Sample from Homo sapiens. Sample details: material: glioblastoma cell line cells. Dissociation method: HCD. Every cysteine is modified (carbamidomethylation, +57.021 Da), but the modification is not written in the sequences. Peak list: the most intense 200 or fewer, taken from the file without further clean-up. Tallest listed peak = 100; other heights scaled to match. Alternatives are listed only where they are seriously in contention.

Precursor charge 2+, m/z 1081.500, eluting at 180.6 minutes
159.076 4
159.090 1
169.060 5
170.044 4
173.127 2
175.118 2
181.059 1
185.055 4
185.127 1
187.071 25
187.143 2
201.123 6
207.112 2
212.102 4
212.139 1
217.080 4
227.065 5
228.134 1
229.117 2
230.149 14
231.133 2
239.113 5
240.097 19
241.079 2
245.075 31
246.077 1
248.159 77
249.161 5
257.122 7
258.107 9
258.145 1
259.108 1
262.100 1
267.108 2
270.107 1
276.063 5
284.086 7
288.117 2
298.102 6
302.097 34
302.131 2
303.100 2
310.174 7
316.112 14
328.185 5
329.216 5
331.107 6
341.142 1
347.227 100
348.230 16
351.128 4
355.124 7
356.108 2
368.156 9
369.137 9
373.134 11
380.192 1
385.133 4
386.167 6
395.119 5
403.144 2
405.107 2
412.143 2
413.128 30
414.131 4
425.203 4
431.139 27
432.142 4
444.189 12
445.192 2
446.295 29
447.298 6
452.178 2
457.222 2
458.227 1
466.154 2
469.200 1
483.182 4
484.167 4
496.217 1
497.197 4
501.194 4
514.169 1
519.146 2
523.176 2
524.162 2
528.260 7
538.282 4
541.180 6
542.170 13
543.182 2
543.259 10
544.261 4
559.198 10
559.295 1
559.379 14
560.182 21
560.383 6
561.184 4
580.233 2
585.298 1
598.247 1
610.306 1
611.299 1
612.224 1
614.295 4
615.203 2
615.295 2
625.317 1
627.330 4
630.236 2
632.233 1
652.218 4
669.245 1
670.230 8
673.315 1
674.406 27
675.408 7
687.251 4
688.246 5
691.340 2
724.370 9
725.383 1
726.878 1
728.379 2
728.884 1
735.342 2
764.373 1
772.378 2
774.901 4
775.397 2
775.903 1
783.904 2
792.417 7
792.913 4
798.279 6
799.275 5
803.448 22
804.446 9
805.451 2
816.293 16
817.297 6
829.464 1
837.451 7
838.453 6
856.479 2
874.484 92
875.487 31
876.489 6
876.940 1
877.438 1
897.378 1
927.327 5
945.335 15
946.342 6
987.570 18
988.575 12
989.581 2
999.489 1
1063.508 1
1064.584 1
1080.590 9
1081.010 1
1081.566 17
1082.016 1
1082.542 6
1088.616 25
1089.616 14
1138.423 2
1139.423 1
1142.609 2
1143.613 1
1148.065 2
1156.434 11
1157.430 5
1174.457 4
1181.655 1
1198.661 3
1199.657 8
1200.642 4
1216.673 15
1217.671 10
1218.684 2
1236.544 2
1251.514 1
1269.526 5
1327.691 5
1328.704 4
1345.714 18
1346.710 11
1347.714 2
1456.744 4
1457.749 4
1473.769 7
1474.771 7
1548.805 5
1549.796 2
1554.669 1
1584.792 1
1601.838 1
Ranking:
1. [+43.0058]-SGEDEQQEQTIAEDLVVTK (prob. 0.99)
Modifications: carbamylation on the N-terminus | Molecular formula: C88H144N24O39 | Monoisotopic mass: 2161.0023 Da | Backbone bonds with an ion: 13 of 18 | From protein: Proliferation-associated protein 2G4 (PA2G4, Q9UQ80) | Residues: 2-20 | Taxon: Homo sapiens | Residues whose order the peaks leave open: S1-E5, T18-K19
What each peak is: 159.076 = GE-CO internal; 169.060 = GE-H2O internal; 173.127 = VT-CO internal; 185.127 = IA internal; 187.071 = GE internal; 201.123 = VT internal; 217.080 = ED-CO internal; 227.065 = ED-H2O internal; 229.117 = DL internal; 230.149 = y(2)-H2O+; 231.133 = y(2)-NH3+; 240.097 = EQ-H2O internal; 245.075 = ED internal; 246.077 = ED internal 13C; 248.159 = y(2)+; 249.161 = y(2)+ 13C; 257.122 = QQ internal; 258.107 = EQ internal; 259.108 = EQ internal 13C; 284.086 = GED-H2O internal; 298.102 = AED-H2O internal; 302.097 = GED internal; 303.100 = GED internal 13C; 316.112 = AED internal; 328.185 = DLV internal; 329.216 = y(3)-H2O+; 347.227 = y(3)+; 348.230 = y(3)+ 13C; 355.124 = DEQ-H2O internal; 368.156 = EQQ-H2O internal; 373.134 = DEQ internal; 386.167 = EQQ internal; 431.139 = GEDE internal; 432.142 = GEDE internal 13C; 446.295 = y(4)+; 447.298 = y(4)+ 13C; 501.194 = DEQQ internal; 559.379 = y(5)+; 560.383 = y(5)+ 13C; 674.406 = y(6)+; 675.408 = y(6)+ 13C; 728.379 = y(13)-H2O++; 728.884 = y(13)-H2O++ 13C; 792.417 = y(14)-H2O++; 792.913 = y(14)-H2O++ 13C; 803.448 = y(7)+; 804.446 = y(7)+ 13C; 805.451 = y(7)+ 13C2; 856.479 = y(8)-H2O+; 874.484 = y(8)+; 875.487 = y(8)+ 13C; 876.489 = y(8)+ 13C2; 987.570 = y(9)+; 988.575 = y(9)+ 13C; 989.581 = y(9)+ 13C2; 1088.616 = y(10)+; 1089.616 = y(10)+ 13C; 1198.661 = y(11)-H2O+; 1216.673 = y(11)+; 1217.671 = y(11)+ 13C; 1218.684 = y(11)+ 13C2; 1345.714 = y(12)+; 1346.710 = y(12)+ 13C; 1347.714 = y(12)+ 13C2; 1456.744 = y(13)-NH3+; 1457.749 = y(13)-NH3+ 13C; 1473.769 = y(13)+; 1474.771 = y(13)+ 13C; 1584.792 = y(14)-NH3+; 1601.838 = y(14)+